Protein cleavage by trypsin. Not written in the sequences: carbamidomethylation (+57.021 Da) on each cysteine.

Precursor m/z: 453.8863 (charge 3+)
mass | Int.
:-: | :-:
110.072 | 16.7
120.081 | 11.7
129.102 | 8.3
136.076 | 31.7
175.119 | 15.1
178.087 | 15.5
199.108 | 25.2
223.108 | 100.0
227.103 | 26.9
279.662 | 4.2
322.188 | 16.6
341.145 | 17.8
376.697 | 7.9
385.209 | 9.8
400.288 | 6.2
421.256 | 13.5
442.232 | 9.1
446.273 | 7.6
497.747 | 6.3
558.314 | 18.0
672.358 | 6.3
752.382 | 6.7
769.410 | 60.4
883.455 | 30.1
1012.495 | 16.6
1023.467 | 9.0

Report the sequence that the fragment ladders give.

Since the precursor at m/z 453.8863 has charge 3+, its neutral mass is 1358.637 Da.

In the y series, reading runs from the C-terminus and begins at water plus a proton (19.018):
y1 175.119: +156.101 = R
y2 322.188: +147.069 = F
y3 421.256: +99.068 = V
y4 558.314: +137.058 = H
y5 672.358: +114.044 = N
y6 769.410: +97.052 = P
y7 883.455: +114.045 = N
y8 1012.495: +129.040 = E
What remains between the final y ion and the whole peptide (MH+)? 347.15 = a gap (residues unknown)

These steps get as far as <gap 347.15>ENPNHVFR, leaving the gaps open.

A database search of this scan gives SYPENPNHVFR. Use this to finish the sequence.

347.15 = SYP (calculated 347.148)
Whole peptide: calculated 1358.637 Da, measured 1358.637.

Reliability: 0.99
Assignments: 110.072 imm H | 120.081 imm F | 136.076 imm Y | 175.119 y(1) | 199.108 internal PE-CO | 223.108 a(2) | 227.103 internal PE | 279.662 y(4) 2+ | 322.188 y(2) | 341.145 internal PEN | 376.697 y(6)-NH3 2+ | 385.209 y(6) 2+ | 421.256 y(3) | 442.232 y(7) 2+ | 497.747 y(8)-H2O 2+ | 558.314 y(4) | 672.358 y(5) | 752.382 y(6)-NH3 | 769.410 y(6) | 883.455 y(7) | 1012.495 y(8)